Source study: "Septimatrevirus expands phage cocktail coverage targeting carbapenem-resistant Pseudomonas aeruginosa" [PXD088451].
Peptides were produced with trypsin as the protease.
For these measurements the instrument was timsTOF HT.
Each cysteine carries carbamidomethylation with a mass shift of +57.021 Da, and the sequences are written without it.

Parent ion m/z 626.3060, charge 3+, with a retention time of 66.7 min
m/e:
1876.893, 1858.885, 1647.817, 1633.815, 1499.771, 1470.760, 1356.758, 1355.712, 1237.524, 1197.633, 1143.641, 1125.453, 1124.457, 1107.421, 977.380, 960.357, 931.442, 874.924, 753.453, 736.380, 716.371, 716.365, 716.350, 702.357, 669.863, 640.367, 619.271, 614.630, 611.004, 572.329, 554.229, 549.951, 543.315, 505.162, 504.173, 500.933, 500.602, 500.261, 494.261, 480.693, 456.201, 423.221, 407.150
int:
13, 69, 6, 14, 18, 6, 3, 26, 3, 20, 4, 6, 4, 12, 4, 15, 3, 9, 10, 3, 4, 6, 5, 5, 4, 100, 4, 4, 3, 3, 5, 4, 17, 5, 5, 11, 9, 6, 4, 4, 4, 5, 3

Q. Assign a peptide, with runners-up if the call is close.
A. QDYDPDKDFLPPDLAK
How sure: 99%

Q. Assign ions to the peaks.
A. b3 = 407.150 | LPPD internal = 423.221 | PPDLA internal = 494.261 | b4-18 = 504.173 | b4-17 = 505.162 | y5 = 543.315 | y10^2+ = 572.329 | b10^2+ = 619.271 | y6 = 640.367 | y12-17^2+ = 669.863 | PDKDFL internal = 716.365 | y7 = 753.453 | y15^2+ = 874.924 | b8-17 = 960.357 | b8 = 977.380 | b9-17 = 1107.421 | b9 = 1124.457 | b9 13C = 1125.453 | y10 = 1143.641 | b10 = 1237.524 | y12 = 1355.712 | y13 = 1470.760 | y14 = 1633.815 | prec = 1876.893

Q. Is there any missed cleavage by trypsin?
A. 1 missed: after K7.

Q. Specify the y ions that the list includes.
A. y5, y6, y7, y10, y12, y13, y14 and y15.

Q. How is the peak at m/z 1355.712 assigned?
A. m/z 1355.712 corresponds to y12, i.e. the last 12 residues (PDKDFLPPDLAK), charge 1+.

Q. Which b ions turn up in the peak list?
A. b3, b8, b9 and b10.